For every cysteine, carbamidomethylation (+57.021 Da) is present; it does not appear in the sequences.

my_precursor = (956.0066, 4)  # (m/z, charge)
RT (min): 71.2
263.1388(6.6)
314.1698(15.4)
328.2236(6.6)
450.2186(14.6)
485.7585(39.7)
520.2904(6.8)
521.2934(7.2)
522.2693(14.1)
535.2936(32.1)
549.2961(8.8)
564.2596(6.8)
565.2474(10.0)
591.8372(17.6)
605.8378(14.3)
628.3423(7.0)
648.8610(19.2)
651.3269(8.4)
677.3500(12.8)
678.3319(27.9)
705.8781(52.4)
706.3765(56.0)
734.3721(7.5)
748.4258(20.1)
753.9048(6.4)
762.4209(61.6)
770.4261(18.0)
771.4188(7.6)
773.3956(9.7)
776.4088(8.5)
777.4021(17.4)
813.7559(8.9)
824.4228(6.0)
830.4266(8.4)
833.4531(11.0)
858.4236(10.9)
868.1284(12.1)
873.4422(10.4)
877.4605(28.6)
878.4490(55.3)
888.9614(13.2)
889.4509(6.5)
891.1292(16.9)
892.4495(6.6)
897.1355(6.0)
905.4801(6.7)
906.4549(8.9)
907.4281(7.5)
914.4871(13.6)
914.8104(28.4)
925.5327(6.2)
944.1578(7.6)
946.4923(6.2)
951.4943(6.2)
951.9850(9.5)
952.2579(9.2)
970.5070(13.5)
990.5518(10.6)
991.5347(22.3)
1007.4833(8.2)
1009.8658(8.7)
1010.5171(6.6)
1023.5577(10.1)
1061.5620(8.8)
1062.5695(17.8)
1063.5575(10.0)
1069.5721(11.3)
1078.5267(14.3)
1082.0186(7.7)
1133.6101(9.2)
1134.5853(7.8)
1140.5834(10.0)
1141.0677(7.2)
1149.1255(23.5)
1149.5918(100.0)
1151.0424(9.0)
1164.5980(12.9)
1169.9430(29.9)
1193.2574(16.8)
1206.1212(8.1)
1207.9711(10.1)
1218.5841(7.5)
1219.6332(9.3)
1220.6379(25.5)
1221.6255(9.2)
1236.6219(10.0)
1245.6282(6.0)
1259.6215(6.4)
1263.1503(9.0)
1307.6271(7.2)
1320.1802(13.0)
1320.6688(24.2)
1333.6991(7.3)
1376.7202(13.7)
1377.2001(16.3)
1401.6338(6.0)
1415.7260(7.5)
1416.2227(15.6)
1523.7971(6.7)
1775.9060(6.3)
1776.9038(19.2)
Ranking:
  AELPSHVVHVLNNLPTSVHPMSQLSAAITVLN[+0.9840]SESK | high, 98%
Formula: C167H274N46O54S; Precursor error: +3.8 ppm; Bonds covered: 20 of 35; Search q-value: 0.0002; Protein: Citrate synthase (PSYICH_LOCUS8557, A0A9P0CYN4); Protein positions: 148-183; Precursor neutral mass: 3819.997 Da; Order not shown by the fragments: A1-L3, P4-V7, P15-H19, P20-Q23, S33-K36
Ion assignments:
ion	m/z
b(3)	314.1698
y(4)	450.2186
b(9)^2	485.7585
int. PSHVV	520.2904
int. PTSVH	522.2693
b(10)^2	535.2936
y(5)	565.2474
b(11)^2	591.8372
b(12)^2	648.8610
y(6)	678.3319
b(13)^2	705.8781
b(13)^2+i	706.3765
b(7)	734.3721
b(14)-NH3^2	753.9048
b(14)^2	762.4209
y(7)	777.4021
b(8)	833.4531
y(8)	878.4490
y(17)^2	888.9614
b(27)^3	944.1578
prec-H2O^4	951.4943
b(9)	970.5070
y(9)	991.5347
y(10)	1062.5695
b(10)	1069.5721
y(11)	1133.6101
y(22)-H2O^2	1140.5834
y(22)-NH3^2	1141.0677
y(22)^2	1149.5918
y(33)^3	1169.9430
y(23)^2	1206.1212
y(12)	1220.6379
y(24)^2	1263.1503
y(25)^2	1320.1802
y(13)	1333.6991
y(26)^2	1376.7202
b(27)^2	1415.7260
b(27)^2+i	1416.2227
y(17)	1776.9038

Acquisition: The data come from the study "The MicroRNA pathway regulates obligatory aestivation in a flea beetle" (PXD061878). The sample derives from Psylliodes chrysocephalus. Sample conditions: material: whole body, adult females (pool of 4). Proteolytic enzyme: trypsin. Instrument = Q Exactive; fragmentation = HCD.